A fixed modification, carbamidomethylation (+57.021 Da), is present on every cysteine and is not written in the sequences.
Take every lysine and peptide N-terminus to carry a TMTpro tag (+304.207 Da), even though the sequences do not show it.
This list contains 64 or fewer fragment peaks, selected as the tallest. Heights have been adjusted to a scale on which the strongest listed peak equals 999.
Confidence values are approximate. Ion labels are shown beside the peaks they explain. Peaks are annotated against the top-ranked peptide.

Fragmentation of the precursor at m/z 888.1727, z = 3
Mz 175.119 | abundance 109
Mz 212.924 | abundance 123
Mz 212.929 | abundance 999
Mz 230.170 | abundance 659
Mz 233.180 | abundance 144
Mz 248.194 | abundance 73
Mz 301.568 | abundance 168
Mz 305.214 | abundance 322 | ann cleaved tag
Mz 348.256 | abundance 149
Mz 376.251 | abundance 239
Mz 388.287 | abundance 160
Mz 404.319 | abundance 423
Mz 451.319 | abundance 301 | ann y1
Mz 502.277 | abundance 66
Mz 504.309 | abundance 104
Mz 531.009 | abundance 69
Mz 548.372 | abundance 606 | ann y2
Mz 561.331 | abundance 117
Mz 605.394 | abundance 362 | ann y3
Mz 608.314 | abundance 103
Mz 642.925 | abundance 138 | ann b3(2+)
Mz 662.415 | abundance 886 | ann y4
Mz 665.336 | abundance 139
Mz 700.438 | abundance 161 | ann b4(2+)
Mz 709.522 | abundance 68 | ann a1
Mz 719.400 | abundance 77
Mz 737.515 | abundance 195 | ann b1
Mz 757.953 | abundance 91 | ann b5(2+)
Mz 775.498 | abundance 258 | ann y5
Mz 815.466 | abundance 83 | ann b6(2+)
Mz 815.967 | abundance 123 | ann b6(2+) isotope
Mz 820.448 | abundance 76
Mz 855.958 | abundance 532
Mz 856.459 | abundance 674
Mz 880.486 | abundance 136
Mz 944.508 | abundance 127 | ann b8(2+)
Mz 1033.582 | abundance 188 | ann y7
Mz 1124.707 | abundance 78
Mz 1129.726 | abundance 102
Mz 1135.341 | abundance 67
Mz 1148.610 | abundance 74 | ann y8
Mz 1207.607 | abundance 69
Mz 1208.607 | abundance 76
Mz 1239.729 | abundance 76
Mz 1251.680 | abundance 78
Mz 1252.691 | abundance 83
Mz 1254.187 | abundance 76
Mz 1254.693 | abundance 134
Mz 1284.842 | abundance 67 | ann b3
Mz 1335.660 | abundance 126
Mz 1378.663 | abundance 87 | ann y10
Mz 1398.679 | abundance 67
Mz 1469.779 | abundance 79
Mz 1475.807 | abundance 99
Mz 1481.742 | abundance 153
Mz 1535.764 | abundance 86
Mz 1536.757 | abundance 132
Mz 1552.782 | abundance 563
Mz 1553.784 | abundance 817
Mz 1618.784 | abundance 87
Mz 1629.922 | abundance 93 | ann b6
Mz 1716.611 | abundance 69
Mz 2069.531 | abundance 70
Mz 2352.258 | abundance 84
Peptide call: KKDDDDEEIGGPK (near certain, 99%)
Precursor error: -0.2 ppm
Share of listed intensity explained: 33%
Backbone bonds with an ion: 10 of 12
Protein: N(alpha)-acetyltransferase 15, NatA auxiliary subunit (Naa15, D3ZD89)
Species: Rattus norvegicus
Order not fixed by the main ion series: K2-D3

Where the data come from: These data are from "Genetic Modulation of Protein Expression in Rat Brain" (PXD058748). Sample source (organism): Rattus norvegicus. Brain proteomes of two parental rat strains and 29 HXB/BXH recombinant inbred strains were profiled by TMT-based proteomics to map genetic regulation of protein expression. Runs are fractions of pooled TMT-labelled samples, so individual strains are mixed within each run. Conditions of this sample: material: whole brain. Proteins were subjected to digestion with trypsin. For these measurements the instrument was Orbitrap Fusion and fragmentation was done by HCD.